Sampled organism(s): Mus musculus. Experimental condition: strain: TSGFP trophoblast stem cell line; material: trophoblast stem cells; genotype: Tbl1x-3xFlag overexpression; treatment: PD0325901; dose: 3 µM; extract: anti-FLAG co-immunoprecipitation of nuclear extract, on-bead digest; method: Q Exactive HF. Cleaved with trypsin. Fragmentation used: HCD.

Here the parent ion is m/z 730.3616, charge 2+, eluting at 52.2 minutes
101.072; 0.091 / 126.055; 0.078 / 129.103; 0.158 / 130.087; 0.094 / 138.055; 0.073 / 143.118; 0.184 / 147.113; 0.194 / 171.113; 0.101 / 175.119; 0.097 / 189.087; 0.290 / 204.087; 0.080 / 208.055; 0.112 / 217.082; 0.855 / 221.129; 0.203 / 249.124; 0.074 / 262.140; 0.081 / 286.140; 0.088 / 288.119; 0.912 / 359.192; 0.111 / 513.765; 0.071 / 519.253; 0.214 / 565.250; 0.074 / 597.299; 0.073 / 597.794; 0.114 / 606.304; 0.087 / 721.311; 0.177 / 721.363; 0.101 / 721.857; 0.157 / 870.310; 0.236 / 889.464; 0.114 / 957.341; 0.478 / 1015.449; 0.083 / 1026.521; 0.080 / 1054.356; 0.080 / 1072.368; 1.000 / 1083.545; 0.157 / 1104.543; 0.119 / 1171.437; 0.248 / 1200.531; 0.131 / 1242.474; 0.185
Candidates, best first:
1) TFQGHTN[+0.9840]EVNAIK, probability 90%
Monoisotopic mass: 1458.7103 Da
Intensity explained: 26%
Cleavages seen: 8 of 12
Neutral mass: 1458.709 Da
Order not fixed by the main ion series: T1-F2, T6-V9
Peak labels: [(101.072, "imm. Q"), (129.103, "y(1)-H2O"), (130.087, "y(1)-NH3"), (147.113, "y(1)"), (221.129, "a(2)"), (249.124, "b(2)"), (513.765, "y(9)++"), (565.250, "b(10)++"), (597.299, "y(11)-H2O++"), (597.794, "y(11)-NH3++"), (606.304, "y(11)++"), (721.363, "precursor-H2O++"), (721.857, "precursor-NH3++"), (889.464, "y(8)"), (1015.449, "b(9)"), (1026.521, "y(9)"), (1083.545, "y(10)"), (1200.531, "b(11)")]